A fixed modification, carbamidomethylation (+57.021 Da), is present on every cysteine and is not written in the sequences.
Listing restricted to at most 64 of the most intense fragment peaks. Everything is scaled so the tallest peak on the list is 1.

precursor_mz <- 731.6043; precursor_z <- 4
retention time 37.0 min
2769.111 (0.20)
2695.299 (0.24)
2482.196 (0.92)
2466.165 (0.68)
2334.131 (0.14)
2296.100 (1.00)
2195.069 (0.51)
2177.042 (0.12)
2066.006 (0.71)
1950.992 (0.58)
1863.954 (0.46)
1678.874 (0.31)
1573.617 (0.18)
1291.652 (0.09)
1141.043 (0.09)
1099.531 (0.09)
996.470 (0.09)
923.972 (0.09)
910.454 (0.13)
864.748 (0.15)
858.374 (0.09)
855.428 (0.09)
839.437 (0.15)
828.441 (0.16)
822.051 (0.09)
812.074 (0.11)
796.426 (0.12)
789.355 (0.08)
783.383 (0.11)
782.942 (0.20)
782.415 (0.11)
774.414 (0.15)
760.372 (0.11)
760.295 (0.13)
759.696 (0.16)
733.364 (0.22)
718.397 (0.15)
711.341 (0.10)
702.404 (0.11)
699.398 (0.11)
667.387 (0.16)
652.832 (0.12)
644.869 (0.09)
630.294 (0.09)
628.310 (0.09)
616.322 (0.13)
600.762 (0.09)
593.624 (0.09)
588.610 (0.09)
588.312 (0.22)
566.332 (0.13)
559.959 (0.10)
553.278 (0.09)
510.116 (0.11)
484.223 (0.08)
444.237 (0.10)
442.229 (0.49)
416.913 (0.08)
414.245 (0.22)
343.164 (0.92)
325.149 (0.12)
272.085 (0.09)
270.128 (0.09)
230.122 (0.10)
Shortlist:
1. VENVWTEDSWNQFLHELETGHKPK (99%)
Modifications: none
Calculated mass: 2922.3937 Da
Precursor mass error: -1.9 ppm
Bond coverage: 15 of 23
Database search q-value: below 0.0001
Protein match: Vinexin (Sorbs3, Q9R1Z8)
Residues: 291-314
Protein's organism: Mus musculus
Precursor neutral mass: 2922.388 Da
Stretches of unproven order: V1-E2, F13-L14, H15-L17, G20-K24
Fragment assignments:
m/z 325.15: b3-H2O+
m/z 343.16: b3+
m/z 442.23: b4+
m/z 559.96: y14+++
m/z 566.33: y5+
m/z 588.31: y10++
m/z 628.31: b5+
m/z 667.39: y6+
m/z 711.34: b6-H2O+
m/z 718.40: y12++
m/z 782.42: y13++
m/z 796.43: y7+
m/z 839.44: y14++
m/z 923.97: y15-NH3++
m/z 1863.95: y15+
m/z 1950.99: y16+
m/z 2066.01: y17+
m/z 2177.04: y18-H2O+
m/z 2195.07: y18+
m/z 2296.10: y19+
m/z 2482.20: y20+
m/z 2695.30: y22+

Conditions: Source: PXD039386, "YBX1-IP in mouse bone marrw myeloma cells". organism=Mus musculus. Experimental condition: material: bone marrow myeloma cells; treatment: immunoprecipitation with anti-YBX1 antibody; extract: YBX1 immunoprecipitate, in-gel trypsin digest. Proteolysis: trypsin. Note that the data were acquired on Q Exactive HF with CID fragmentation.